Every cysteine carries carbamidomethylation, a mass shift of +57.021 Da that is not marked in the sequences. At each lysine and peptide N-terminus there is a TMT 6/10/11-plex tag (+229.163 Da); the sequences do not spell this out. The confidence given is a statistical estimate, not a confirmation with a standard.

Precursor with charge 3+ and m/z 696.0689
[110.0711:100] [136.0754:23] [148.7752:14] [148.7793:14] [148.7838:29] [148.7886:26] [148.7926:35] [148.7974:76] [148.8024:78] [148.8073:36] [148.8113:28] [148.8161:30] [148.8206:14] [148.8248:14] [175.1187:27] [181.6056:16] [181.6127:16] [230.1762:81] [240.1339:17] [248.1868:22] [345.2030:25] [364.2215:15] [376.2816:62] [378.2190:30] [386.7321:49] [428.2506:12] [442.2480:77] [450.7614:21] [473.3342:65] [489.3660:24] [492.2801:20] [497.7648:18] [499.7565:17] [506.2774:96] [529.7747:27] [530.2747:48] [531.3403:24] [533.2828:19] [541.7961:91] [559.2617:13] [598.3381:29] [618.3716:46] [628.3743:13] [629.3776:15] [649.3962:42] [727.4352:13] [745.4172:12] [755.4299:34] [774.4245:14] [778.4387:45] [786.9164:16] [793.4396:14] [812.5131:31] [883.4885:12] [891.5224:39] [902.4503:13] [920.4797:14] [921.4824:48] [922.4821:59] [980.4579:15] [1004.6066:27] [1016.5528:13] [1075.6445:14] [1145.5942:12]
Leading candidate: TTVSHQQALLECLK, 99%
Elemental formula: C85[13C]8H158N22[15N]2O27S; Monoisotopic mass: 2085.1658 Da; Intensity explained: 41%; Bond coverage: 11 of 13; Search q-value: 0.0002; Protein's organism: Escherichia coli
Assignments: 376.2816 y1, 489.3660 y2, 649.3962 y3, 778.4387 y4, 891.5224 y5, 1004.6066 y6, 1075.6445 y7, 531.3403 b3, 618.3716 b4, 755.4299 b5, 378.2190 b5 2+, 883.4885 b6, 442.2480 b6 2+, 506.2774 b7 2+, 541.7961 b8 2+, 598.3381 b9 2+, 497.7648 b7-NH3 2+, 533.2828 b8-NH3 2+, 727.4352 a5, 110.0711 imm. H

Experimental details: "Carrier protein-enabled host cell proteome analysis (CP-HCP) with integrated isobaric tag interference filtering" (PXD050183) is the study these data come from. The sample was sourced from Escherichia coli. Conditions of this sample: strain: DH5-alpha; material: cell lysate digest; medium: LB broth. Proteolysis was carried out with trypsin. Fragment spectra were generated by HCD and measured on Orbitrap Fusion.